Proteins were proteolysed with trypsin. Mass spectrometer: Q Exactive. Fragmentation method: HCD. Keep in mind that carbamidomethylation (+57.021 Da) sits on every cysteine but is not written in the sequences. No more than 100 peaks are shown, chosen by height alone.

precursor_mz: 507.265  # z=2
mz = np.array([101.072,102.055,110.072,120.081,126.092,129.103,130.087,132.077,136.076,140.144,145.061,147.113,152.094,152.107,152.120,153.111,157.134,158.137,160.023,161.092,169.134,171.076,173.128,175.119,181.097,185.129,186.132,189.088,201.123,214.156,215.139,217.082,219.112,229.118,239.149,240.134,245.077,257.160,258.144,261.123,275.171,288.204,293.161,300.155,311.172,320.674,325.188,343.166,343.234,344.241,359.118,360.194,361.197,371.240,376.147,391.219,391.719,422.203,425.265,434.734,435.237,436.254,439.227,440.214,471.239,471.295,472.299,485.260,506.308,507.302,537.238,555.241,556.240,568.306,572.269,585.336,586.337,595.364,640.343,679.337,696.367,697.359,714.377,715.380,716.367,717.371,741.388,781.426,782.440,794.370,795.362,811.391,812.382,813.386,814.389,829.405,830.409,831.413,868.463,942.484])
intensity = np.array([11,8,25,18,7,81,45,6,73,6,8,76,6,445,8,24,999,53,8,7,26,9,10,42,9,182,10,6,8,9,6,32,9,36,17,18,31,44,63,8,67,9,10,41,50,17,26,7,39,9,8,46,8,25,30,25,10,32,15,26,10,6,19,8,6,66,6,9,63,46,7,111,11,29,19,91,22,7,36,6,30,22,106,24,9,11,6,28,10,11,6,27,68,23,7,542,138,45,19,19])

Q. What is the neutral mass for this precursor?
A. From (m/z − 1.00728) × 2 we get 1012.515 Da.

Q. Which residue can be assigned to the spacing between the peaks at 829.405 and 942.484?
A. Taking the difference yields 113.079, in agreement with leucine or isoleucine (L/I), residue mass 113.084.

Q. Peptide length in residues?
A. It has 8 residues.

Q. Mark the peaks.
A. 157.134: a2 | 829.405: y6 | 185.129: b2 | 830.409: y6 13C | 555.241: int(DENK(cr)) | 714.377: y5 | 585.336: y4 | 129.103: y1-H2O | 147.113: y1 | 812.382: y6-NH3 | 275.171: y2 | 471.295: y3 | 258.144: y2-NH3 | 158.137: a2 13C | 311.172: int(NK(cr)) | 130.087: y1-NH3 | 831.413: y6 13C2 | 257.160: y2-H2O | 300.155: b3 | 229.118: int(ID) | 422.203: int(ENK(cr)-H2O) | 217.082: int(DE-CO) | 245.077: int(DE) | 696.367: y5-H2O | 568.306: y4-NH3 | 811.391: y6-H2O | 325.188: int(K(cr)Q) | 715.380: y5 13C | 813.386: y6-NH3 13C | 697.359: y5-NH3 | 586.337: y4 13C | 439.227: int(NK(cr)Q) | 942.484: y7 | 101.072: imm(Q) | 556.240: int(DENK(cr)) 13C | 186.132: b2 13C | 102.055: imm(E) | 201.123: int(ID-CO) | 359.118: int(DEN) | 440.214: int(ENK(cr)) | 814.389: y6-NH3 13C2 | 472.299: y3 13C

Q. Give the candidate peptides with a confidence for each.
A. {"AIDENK(cr)QK": "99%"}

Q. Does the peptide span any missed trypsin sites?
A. None.

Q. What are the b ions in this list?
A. b2 and b3.